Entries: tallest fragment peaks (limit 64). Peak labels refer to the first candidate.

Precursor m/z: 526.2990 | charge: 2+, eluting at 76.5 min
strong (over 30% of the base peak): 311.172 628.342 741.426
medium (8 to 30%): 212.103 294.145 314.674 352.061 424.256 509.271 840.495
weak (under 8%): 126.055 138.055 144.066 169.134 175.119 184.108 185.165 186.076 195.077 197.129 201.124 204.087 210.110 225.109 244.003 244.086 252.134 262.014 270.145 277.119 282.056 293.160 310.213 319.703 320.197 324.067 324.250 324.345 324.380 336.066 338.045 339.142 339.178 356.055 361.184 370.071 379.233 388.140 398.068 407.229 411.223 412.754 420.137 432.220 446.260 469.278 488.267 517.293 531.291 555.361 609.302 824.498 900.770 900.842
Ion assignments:
* 175.119 = y1
* 361.184 = y3
* 432.220 = y4
* 531.291 = y5
* 628.342 = y6
* 314.674 = y6 2+
* 741.426 = y7
* 840.495 = y8
* 469.278 = y9 2+
* 212.103 = b2
* 311.172 = b3
* 424.256 = b4
* 195.077 = b2-NH3
* 293.160 = b3-H2O
* 294.145 = b3-NH3
* 407.229 = b4-NH3
* 184.108 = a2
* 517.293 = precursor-H2O 2+
* 169.134 = internal-PV-CO
* 197.129 = internal-PV
* 310.213 = internal-PVL
Peptide call: NPVLPVAGER (99%)
Modifications: none; Backbone bonds with an ion: 8 of 9; From protein: Methionine--tRNA ligase, cytoplasmic (MARS1, P56192); Location: 255-264; Peptide ends: one end was not made by the enzyme; Order not shown by the fragments: G8-E9

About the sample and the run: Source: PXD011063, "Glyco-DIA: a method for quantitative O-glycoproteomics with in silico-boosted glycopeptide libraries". This sample is of Homo sapiens origin. Sample conditions: material: serum; depletion: top 12 abundant proteins depleted; extract: Jacalin lectin enrichment (T/Tn glycopeptides), high-pH fractionated. Proteolysis: trypsin. The instrument was Orbitrap Fusion, and the fragmentation method was HCD.